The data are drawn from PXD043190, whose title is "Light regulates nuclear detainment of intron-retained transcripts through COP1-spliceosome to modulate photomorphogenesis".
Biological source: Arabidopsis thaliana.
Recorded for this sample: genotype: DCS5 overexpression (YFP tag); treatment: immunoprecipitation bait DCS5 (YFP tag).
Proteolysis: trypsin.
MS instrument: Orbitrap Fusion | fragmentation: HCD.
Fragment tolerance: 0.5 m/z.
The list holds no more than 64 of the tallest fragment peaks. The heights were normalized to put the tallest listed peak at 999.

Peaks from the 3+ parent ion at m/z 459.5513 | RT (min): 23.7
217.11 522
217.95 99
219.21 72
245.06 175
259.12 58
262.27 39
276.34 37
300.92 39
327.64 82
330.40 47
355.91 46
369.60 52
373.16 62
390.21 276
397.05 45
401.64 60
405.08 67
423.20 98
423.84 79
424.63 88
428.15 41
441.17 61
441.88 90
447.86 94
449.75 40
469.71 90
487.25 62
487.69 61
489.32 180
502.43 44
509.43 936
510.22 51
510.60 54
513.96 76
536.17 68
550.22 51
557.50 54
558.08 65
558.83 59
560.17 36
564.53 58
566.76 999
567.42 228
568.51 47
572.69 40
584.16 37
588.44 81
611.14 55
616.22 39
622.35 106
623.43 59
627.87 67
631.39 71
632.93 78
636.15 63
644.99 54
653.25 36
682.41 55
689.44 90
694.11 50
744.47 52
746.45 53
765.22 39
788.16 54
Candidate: DEDGDRTVVNTR, 99%
Mods: none
Calculated mass: 1375.6328 Da
Mass error: -0.5 ppm
Intensity explained: 52%
Backbone bonds with an ion: 8 of 11
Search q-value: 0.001
Precursor neutral mass: 1375.632 Da
Identified fragments:
217.11 522 a2+
217.95 99 none
219.21 72 none
245.06 175 b2+
259.12 58 none
262.27 39 none
276.34 37 none
300.92 39 none
327.64 82 none
330.40 47 none
355.91 46 none
369.60 52 none
373.16 62 none
390.21 276 y3+
397.05 45 none
401.64 60 none
405.08 67 none
423.20 98 y7++
423.84 79 none
424.63 88 none
428.15 41 none
441.17 61 none
441.88 90 none
447.86 94 none
449.75 40 none
469.71 90 none
487.25 62 none
487.69 61 none
489.32 180 y4+
502.43 44 none
509.43 936 y9++
510.22 51 none
510.60 54 none
513.96 76 none
536.17 68 none
550.22 51 none
557.50 54 none
558.08 65 none
558.83 59 none
560.17 36 none
564.53 58 none
566.76 999 y10++
567.42 228 none
568.51 47 none
572.69 40 none
584.16 37 none
588.44 81 y5+
611.14 55 none
616.22 39 none
622.35 106 y11-H2O++
623.43 59 none
627.87 67 none
631.39 71 y11++
632.93 78 none
636.15 63 none
644.99 54 none
653.25 36 none
682.41 55 none
689.44 90 y6+
694.11 50 none
744.47 52 none
746.45 53 none
765.22 39 none
788.16 54 none